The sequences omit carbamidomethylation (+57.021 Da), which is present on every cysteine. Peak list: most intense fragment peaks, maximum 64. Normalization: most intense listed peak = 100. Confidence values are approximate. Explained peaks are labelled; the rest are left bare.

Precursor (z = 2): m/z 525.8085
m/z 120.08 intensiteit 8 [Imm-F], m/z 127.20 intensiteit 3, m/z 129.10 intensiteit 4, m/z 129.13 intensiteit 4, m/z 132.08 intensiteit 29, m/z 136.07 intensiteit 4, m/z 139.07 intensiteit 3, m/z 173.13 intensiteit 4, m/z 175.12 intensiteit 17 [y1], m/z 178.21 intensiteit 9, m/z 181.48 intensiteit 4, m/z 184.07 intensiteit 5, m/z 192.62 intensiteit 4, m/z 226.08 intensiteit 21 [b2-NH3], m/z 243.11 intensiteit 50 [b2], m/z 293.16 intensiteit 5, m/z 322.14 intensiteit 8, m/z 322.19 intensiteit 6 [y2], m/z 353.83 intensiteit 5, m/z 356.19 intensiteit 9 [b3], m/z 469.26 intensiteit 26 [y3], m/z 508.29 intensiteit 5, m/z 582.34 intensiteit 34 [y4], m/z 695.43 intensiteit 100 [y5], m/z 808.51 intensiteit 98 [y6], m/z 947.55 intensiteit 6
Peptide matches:
#1 NQILLFFR [99%]
Chemical formula: C51H79N13O11
Precursor mass error: +0.2 ppm
Cleavages seen: 6 of 7
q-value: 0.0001
Precursor neutral mass: 1049.602 Da
Order not shown by the fragments: N1-Q2

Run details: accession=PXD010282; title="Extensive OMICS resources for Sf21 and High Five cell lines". Species listed for the study: Spodoptera frugiperda and Trichoplusia ni. Conditions of this sample: strain: High Five; material: cells; extract: tryptic peptides, high pH reversed-phase prefractionated; method: MaxQuant Andromeda peak list, HCD FTMS. Proteins were digested with trypsin. Note that fragments of known charge are reported as if singly charged.